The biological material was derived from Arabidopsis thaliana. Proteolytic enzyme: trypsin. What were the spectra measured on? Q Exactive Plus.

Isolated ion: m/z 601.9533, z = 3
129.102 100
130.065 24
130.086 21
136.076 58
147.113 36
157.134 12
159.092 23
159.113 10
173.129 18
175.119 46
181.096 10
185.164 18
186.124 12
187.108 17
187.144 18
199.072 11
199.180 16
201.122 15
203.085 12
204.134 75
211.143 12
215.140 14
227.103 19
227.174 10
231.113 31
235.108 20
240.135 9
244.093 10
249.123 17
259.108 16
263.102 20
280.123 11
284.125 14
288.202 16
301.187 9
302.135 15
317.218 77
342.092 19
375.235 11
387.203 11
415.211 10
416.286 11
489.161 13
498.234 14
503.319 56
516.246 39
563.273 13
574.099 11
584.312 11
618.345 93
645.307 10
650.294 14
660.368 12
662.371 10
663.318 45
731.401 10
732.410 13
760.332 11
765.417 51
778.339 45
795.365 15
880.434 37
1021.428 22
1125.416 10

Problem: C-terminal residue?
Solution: Lysine, K.

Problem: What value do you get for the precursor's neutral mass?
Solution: The calculation (m/z − 1.00728) × 3 returns 1802.838 Da.

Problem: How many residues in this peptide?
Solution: 15 amino acid residues.

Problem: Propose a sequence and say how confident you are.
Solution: EFKEFDQDFDSVLGK [99%]

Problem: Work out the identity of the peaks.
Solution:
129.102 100 y(1)-H2O+
130.065 24 unknown
130.086 21 y(1)-NH3+
136.076 58 unknown
147.113 36 y(1)+
157.134 12 unknown
159.092 23 unknown
159.113 10 y(3)++
173.129 18 unknown
175.119 46 unknown
181.096 10 unknown
185.164 18 unknown
186.124 12 y(2)-H2O+
187.108 17 y(2)-NH3+
187.144 18 unknown
199.072 11 unknown
199.180 16 unknown
201.122 15 unknown
203.085 12 unknown
204.134 75 y(2)+
211.143 12 unknown
215.140 14 unknown
227.103 19 unknown
227.174 10 unknown
231.113 31 unknown
235.108 20 FD-CO internal
240.135 9 unknown
244.093 10 DQ internal
249.123 17 a(2)+
259.108 16 b(2)-H2O+
263.102 20 FD internal
280.123 11 unknown
284.125 14 DSV-H2O internal
288.202 16 unknown
301.187 9 unknown
302.135 15 DSV internal
317.218 77 y(3)+
342.092 19 unknown
375.235 11 unknown
387.203 11 b(3)-H2O+
415.211 10 unknown
416.286 11 y(4)+
489.161 13 unknown
498.234 14 unknown
503.319 56 y(5)+
516.246 39 b(4)-H2O+
563.273 13 unknown
574.099 11 unknown
584.312 11 unknown
618.345 93 y(6)+
645.307 10 unknown
650.294 14 unknown
660.368 12 unknown
662.371 10 unknown
663.318 45 b(5)-H2O+
731.401 10 unknown
732.410 13 unknown
760.332 11 unknown
765.417 51 y(7)+
778.339 45 b(6)-H2O+
795.365 15 unknown
880.434 37 y(8)+
1021.428 22 b(8)-H2O+
1125.416 10 unknown

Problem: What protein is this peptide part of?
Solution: Low-temperature-induced 78 kDa protein (RD29A, Q06738), residues 274 to 288 (not unique: other genes encoding it, 3).

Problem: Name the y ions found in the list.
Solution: y1, y2, y3, y4, y5, y6, y7 and y8.